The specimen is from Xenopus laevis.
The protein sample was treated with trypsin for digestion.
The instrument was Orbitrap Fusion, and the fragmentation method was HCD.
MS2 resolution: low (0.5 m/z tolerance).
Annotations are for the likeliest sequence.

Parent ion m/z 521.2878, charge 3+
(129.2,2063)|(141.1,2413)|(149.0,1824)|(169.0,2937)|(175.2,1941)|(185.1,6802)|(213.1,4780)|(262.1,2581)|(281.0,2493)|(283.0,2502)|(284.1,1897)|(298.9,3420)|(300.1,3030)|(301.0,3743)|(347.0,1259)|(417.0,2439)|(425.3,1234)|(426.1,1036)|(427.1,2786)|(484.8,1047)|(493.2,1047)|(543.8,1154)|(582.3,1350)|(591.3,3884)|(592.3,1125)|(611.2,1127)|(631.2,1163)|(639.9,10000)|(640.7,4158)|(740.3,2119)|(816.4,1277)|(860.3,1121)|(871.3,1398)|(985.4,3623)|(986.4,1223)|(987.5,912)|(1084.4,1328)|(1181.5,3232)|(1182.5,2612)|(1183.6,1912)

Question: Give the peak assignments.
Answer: 175.2 is y1; 425.3 is y3; 611.2 is y5; 740.3 is y6; 871.3 is y7; 985.4 is y8; 493.2 is y8++; 1084.4 is y9; 1181.5 is y10; 591.3 is y10++; 639.9 is y11++; 213.1 is b2; 582.3 is y10-H2O++; 185.1 is a2; 427.1 is y11+++ or y7-H2O++; 986.4 is y8 isotope; 1182.5 is y10 isotope

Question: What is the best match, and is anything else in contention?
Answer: VLAPPVNMESVHLR
Conf.: 99%
Other candidates: none

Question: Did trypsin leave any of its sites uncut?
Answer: Zero missed sites.